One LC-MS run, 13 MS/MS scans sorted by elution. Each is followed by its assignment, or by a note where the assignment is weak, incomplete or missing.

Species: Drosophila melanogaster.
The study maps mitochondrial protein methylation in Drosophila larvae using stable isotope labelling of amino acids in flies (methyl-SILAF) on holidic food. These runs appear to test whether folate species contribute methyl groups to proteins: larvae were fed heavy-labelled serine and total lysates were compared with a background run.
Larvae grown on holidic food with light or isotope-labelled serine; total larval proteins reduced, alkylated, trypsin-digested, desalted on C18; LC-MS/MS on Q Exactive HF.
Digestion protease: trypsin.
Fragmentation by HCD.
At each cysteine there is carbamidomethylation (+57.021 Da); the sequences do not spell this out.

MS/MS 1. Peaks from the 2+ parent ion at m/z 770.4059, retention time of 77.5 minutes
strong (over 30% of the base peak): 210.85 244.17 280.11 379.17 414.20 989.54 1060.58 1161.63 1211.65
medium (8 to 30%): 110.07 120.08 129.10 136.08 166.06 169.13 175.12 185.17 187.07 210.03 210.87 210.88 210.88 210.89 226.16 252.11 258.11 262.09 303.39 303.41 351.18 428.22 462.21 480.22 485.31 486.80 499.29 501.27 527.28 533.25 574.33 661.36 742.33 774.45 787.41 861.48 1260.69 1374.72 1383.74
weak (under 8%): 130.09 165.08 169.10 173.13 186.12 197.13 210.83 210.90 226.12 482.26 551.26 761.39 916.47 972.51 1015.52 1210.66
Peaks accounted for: 175.12 (y1), 574.33 (y6), 661.36 (y7), 774.45 (y8), 861.48 (y9), 989.54 (y10), 1060.58 (y11), 1161.63 (y12), 1260.69 (y13), 166.06 (b1), 280.11 (b2), 379.17 (b3), 480.22 (b4), 551.26 (b5), 972.51 (y10-17), 262.09 (b2-18), 462.21 (b4-18), 533.25 (b5-18), 252.11 (a2), 351.18 (a3), 761.39 (p-18(2+)), 110.07 (H immonium)
Ranking:
- [+27.9949]-HNVTAQSISGTGALR: highly likely
PTMs: formylation on the N-terminus
Elemental formula: C63H106N22O23

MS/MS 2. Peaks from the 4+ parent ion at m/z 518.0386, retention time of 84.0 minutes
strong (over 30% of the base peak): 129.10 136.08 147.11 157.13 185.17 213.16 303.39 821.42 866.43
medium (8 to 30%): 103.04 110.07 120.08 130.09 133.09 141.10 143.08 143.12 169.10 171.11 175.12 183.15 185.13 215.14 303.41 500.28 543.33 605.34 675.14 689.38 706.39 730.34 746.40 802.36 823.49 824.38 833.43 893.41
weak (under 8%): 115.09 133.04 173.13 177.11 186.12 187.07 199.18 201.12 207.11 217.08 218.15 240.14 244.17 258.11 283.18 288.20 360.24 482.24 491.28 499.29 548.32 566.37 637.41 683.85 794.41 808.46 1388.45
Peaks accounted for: 175.12 (y1), 360.24 (y3), 491.28 (y4), 689.38 (y6), 746.40 (y7), 833.43 (y8), 213.16 (b2), 566.37 (b6), 185.17 (a2), 258.11 (internal AAD), 283.18 (internal PGK)
Ranking:
- IVAPGKGILAADESGPTMGKR with an M+1 precursor: highly likely
PTMs: none
Elemental formula: C89H154N26O28S

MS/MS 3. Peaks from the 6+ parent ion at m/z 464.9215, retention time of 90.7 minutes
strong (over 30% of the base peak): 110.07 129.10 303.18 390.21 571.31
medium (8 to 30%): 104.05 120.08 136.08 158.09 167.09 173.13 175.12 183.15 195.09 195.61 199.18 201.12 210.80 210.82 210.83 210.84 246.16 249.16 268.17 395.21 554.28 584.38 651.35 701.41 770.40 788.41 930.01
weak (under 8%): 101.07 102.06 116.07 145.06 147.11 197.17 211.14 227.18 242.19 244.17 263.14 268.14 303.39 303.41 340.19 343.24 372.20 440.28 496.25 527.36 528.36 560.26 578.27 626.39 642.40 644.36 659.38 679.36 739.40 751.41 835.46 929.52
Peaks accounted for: 175.12 (y1), 246.16 (y2), 303.18 (y3), 390.21 (y4), 195.61 (y4(2+)), 578.27 (y6), 788.41 (y8), 242.19 (b2), 571.31 (b5), 739.40 (b7), 751.41 (b15(2+)), 929.52 (b19(2+)), 158.09 (y1-17), 372.20 (y4-18), 560.26 (y6-18), 770.40 (y8-18), 340.19 (b3-17), 554.28 (b5-17), 835.46 (b17-18(2+)), 145.06 (internal SG), 167.09 (internal HG-28), 173.13 (internal SI-28), 183.15 (internal PI-28), 195.09 (internal HG), 201.12 (internal SI), 211.14 (internal PI), 268.17 (internal PIG), 395.21 (internal SIGH), 104.05 (M immonium), 110.07 (H immonium), 930.01 (b19(2+) 13C)
Ranking:
- KLDVDPAKVNVHGGAVSIGHPIGMSGAR with an M+2 precursor: highly likely
PTMs: none
Elemental formula: C120H200N38O36S
Protein: Acetyl-CoA acetyltransferase 1, isoform A (Acat1, Q9W3N9)

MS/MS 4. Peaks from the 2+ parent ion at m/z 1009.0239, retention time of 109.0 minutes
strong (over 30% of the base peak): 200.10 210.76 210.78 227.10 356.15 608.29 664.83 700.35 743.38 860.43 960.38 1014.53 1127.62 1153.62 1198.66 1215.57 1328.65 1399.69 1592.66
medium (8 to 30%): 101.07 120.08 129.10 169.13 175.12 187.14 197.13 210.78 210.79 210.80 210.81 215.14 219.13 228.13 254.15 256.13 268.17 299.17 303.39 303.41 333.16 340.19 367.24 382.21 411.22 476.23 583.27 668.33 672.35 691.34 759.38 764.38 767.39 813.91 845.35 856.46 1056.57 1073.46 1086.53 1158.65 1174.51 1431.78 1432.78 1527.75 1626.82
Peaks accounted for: 219.13 (y2), 476.23 (b4), 672.35 (b6), 759.38 (b7), 860.43 (b8), 1086.53 (b10), 1215.57 (b11), 608.29 (b11(2+)), 1328.65 (b12), 664.83 (b12(2+)), 1399.69 (b13), 700.35 (b13(2+)), 1527.75 (b14), 764.38 (b14(2+)), 1626.82 (b15), 813.91 (b15(2+)), 691.34 (b13-18(2+)), 299.17 (internal AQV), 356.15 (internal PEE), 668.33 (internal PEEIAQ), 101.07 (Q immonium)
Ranking:
- TMSRPVSTPEEIAQVATIS: almost certain
PTMs: none
Elemental formula: C85H145N23O31S
Protein: Heat shock protein 60A (Hsp60A, O02649)
Peptide ends: one end was not made by the enzyme

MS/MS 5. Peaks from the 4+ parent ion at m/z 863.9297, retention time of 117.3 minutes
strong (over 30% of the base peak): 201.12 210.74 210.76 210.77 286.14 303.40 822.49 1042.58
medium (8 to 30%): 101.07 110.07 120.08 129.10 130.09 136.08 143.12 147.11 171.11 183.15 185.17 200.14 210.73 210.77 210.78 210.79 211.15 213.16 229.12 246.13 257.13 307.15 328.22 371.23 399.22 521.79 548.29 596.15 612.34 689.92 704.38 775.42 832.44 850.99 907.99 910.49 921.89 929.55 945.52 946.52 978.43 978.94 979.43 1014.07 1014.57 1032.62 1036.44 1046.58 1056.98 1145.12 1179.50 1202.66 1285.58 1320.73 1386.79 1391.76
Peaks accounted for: 147.11 (y1), 307.15 (y2), 548.29 (y5), 704.38 (y7), 775.42 (y8), 832.44 (y9), 945.52 (y10), 1042.58 (y11), 521.79 (y11(2+)), 1036.44 (b10), 921.89 (b18(2+)), 978.43 (b19(2+)), 129.10 (y1-18), 130.09 (y1-17), 257.13 (internal GAQ), 101.07 (Q immonium), 110.07 (H immonium), 120.08 (F immonium), 136.08 (Y immonium), 946.52 (y10 13C), 978.94 (b19(2+) 13C)
Ranking:
- GKGGSMHM[+15.9949]YAPNFYGGNGIVGAQVPLGAGVGLACK with an M+1 precursor: about even
- GKGGSM[+15.9949]HMYAPNFYGGNGIVGAQVPLGAGVGLACK with an M+1 precursor: less likely

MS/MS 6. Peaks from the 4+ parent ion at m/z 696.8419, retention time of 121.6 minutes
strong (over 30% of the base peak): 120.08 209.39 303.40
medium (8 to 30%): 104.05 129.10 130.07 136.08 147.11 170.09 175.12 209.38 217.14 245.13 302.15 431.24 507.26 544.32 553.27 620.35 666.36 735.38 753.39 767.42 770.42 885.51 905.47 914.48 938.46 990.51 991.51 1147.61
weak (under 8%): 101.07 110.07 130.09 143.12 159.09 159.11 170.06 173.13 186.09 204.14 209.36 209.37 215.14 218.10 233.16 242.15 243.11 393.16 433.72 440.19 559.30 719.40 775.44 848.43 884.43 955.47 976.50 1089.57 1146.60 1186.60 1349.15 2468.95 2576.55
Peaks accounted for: 147.11 (y1), 507.26 (y4), 620.35 (y5), 767.42 (y6), 914.48 (y7), 1186.60 (y10), 440.19 (b5), 553.27 (b6), 666.36 (b7), 753.39 (b8), 884.43 (b9), 955.47 (b10), 129.10 (y1-18), 130.09 (y1-17), 245.13 (y4-18(2+)), 735.38 (b8-18), 433.72 (b9-18(2+)), 243.11 (internal NAG), 101.07 (Q immonium), 104.05 (M immonium), 110.07 (H immonium), 120.08 (F immonium)
Ranking:
- HTGSGILSMANAGANTNGSQFFICTVK with an M+1 precursor: more likely than not

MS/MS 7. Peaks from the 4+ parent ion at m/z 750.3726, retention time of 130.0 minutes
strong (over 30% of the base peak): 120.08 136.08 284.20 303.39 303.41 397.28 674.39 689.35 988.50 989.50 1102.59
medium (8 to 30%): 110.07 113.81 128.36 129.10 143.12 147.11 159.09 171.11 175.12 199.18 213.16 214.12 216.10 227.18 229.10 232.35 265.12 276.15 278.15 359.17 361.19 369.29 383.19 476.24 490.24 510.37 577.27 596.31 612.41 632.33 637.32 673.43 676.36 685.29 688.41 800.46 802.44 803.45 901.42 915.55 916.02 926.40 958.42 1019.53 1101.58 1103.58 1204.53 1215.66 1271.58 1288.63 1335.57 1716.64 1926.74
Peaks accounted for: 147.11 (y1), 278.15 (y2), 490.24 (y4), 577.27 (y5), 926.40 (y8), 612.41 (b6), 129.10 (y1-18), 120.08 (F immonium), 136.08 (Y immonium)
Ranking:
- KVIISAPSADAPMFVCGVNLDAYSPDMK with an M+2 precursor: about even
- KVIISAPSADAPMFVCGVN[+0.9840]LDAYSPDMK with an M+1 precursor: less likely

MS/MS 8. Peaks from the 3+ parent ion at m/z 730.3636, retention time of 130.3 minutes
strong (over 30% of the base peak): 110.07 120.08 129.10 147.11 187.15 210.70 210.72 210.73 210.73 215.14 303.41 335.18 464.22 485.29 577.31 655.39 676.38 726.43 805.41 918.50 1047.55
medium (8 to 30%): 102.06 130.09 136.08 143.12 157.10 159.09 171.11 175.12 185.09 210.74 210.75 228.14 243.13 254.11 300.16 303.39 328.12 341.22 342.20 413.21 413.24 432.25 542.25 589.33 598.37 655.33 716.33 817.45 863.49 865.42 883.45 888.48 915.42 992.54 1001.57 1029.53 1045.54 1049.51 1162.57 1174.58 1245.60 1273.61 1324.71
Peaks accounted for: 147.11 (y1), 716.33 (y6), 915.42 (y8), 1045.54 (b9), 1174.58 (b10), 129.10 (y1-18), 130.09 (y1-17), 102.06 (E immonium), 120.08 (F immonium), 136.08 (Y immonium)
Ranking:
- DDRVFILGEEVAQYDGAYK with an M+1 precursor: more likely than not

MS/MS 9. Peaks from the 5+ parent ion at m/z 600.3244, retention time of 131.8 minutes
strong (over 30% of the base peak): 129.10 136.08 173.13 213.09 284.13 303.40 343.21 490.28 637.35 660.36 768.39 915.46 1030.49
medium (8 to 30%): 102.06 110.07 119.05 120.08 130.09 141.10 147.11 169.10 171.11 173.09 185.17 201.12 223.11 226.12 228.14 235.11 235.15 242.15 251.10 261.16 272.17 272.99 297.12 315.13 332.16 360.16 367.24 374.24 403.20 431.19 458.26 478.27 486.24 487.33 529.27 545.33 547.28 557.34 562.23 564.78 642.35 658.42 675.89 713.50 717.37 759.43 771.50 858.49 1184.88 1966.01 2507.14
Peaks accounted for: 147.11 (y1), 261.16 (y2), 374.24 (y3), 487.33 (y4), 713.50 (y6), 547.28 (b5), 660.36 (b6), 759.43 (b7), 129.10 (y1-18), 130.09 (y1-17), 529.27 (b5-18), 642.35 (b6-18), 297.12 (internal QEG-18), 315.13 (internal QEG), 458.26 (internal KESL), 102.06 (E immonium), 110.07 (H immonium), 136.08 (Y immonium)
Ranking:
- TTKESLVYSLEHTNQEGLDHILLLNK with an M+2 precursor: highly likely
PTMs: none
Elemental formula: C132H215N35O44
Protein: Delta(3,5)-Delta(2,4)-dienoyl-CoA isomerase, mitochondrial (Dmel\CG9577, Q9W5W8)

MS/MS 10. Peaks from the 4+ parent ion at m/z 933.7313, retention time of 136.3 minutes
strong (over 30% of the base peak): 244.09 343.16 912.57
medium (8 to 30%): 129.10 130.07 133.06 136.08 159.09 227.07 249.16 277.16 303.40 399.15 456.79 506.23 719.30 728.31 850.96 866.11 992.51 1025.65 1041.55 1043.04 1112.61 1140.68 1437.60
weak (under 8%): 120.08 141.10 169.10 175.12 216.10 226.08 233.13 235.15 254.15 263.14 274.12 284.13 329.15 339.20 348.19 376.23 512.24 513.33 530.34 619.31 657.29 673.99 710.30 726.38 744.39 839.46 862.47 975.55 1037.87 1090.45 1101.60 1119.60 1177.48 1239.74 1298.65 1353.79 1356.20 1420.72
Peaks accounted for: 175.12 (y1), 530.34 (y4), 912.57 (y8), 456.79 (y8(2+)), 1025.65 (y9), 513.33 (y9(2+)), 1140.68 (y10), 1239.74 (y11), 1353.79 (y12), 1041.55 (y18(2+)), 1356.20 (y24(2+)), 1420.72 (y25(2+)), 1037.87 (y28(3+)), 244.09 (b2), 343.16 (b3), 506.23 (b4), 619.31 (b5), 226.08 (b2-18), 227.07 (b2-17), 216.10 (a2), 235.15 (internal VY-28), 249.16 (internal YL-28), 263.14 (internal VY), 277.16 (internal YL), 329.15 (internal NVD), 348.19 (internal YLA), 376.23 (internal VYL), 136.08 (Y immonium)
Ranking:
- DQVYLASLETLDN[+0.9840]GKPYSMSYNVDLPTAIKNLR with an M+2 precursor: highly likely
PTMs: deamidation on N13
Elemental formula: C165H261N41O55S

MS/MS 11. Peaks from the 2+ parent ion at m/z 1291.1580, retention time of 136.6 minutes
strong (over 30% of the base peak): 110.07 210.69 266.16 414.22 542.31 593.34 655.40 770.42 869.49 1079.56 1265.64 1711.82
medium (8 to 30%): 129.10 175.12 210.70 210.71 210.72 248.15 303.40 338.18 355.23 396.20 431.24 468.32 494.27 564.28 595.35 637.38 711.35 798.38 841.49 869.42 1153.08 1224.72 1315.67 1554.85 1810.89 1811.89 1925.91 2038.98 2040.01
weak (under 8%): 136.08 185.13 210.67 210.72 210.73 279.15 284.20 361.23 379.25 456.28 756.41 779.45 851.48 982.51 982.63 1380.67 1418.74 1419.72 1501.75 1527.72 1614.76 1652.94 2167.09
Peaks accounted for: 175.12 (y1), 338.18 (y2), 564.28 (y4), 711.35 (y5), 798.38 (y6), 869.42 (y7), 982.51 (y8), 1079.56 (y9), 1265.64 (y10), 1380.67 (y11), 1527.72 (y12), 1614.76 (y13), 1711.82 (y14), 1810.89 (y15), 1925.91 (y16), 2167.09 (y18), 414.22 (b3), 542.31 (b4), 655.40 (b5), 770.42 (b6), 869.49 (b7), 1315.67 (b11), 1501.75 (b12), 396.20 (b3-18), 637.38 (b5-18), 851.48 (b7-18), 841.49 (a7), 185.13 (internal IA), 266.16 (internal HK), 379.25 (internal IHK), 456.28 (internal KLDV), 494.27 (internal HKLD), 110.07 (H immonium), 136.08 (Y immonium), 1811.89 (y15 13C)
Ranking:
- YIHKLDVPSFDWPIASFPEYR with an M+1 precursor: almost certain
PTMs: none
Elemental formula: C125H174N28O32

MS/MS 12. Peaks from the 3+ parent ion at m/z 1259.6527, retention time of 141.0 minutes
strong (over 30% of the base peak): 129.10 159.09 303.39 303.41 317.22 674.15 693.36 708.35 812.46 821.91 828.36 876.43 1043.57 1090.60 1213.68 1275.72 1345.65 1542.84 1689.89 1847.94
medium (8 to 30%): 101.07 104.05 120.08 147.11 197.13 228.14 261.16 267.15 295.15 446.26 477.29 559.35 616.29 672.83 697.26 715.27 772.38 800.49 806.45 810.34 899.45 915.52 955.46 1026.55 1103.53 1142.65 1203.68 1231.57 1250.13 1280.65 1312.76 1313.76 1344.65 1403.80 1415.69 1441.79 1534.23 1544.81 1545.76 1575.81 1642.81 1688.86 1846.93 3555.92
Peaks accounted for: 147.11 (y1), 477.29 (y4), 693.36 (y6), 806.45 (y7), 1090.60 (y10), 1203.68 (y11), 1688.86 (y16), 1846.93 (y18), 295.15 (b5(2+)), 876.43 (b8), 1231.57 (b11), 616.29 (b11(2+)), 1344.65 (b12), 672.83 (b12(2+)), 1415.69 (b13), 708.35 (b13(2+)), 772.38 (b14(2+)), 1642.81 (b15), 821.91 (b15(2+)), 129.10 (y1-18), 1280.65 (b12-64), 101.07 (Q immonium), 104.05 (M immonium), 1345.65 (b12 13C), 1847.94 (y18 13C)
Ranking:
- TM[+15.9949]SRPVSTPEEIAQVATISANGDQAIGNLISEAMKK with an M+3 precursor: highly likely
PTMs: oxidation on M2
Elemental formula: C158H269N45O57S2
Protein: Heat shock protein 60A (Hsp60A, O02649)

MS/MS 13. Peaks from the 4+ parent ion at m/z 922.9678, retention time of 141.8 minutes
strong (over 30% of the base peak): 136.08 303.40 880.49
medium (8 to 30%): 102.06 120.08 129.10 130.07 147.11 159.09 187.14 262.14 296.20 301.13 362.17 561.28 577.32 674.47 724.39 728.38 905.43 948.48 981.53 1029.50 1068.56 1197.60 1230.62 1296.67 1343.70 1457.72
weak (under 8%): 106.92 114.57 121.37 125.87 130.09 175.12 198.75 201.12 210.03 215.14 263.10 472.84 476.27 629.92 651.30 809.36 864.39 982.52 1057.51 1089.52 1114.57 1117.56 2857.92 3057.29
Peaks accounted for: 147.11 (y1), 262.14 (y2), 476.27 (y4), 577.32 (y5), 724.39 (y6), 880.49 (y8), 981.53 (y9), 1068.56 (y10), 1197.60 (y11), 1296.67 (y12), 215.14 (b2), 948.48 (b8), 1230.62 (b11), 1343.70 (b12), 1457.72 (b13), 129.10 (y1-18), 130.09 (y1-17), 296.20 (b3-18), 187.14 (a2), 201.12 (internal TV), 301.13 (internal NW), 102.06 (E immonium), 120.08 (F immonium), 136.08 (Y immonium), 159.09 (W immonium)
Ranking:
- ITVFSERDPANINWASAGAEYVVESTGVFTTIDK with an M+1 precursor: highly likely
PTMs: none
Elemental formula: C165H251N41O55
Protein: Glyceraldehyde-3-phosphate dehydrogenase 1 (Gapdh1, P07486)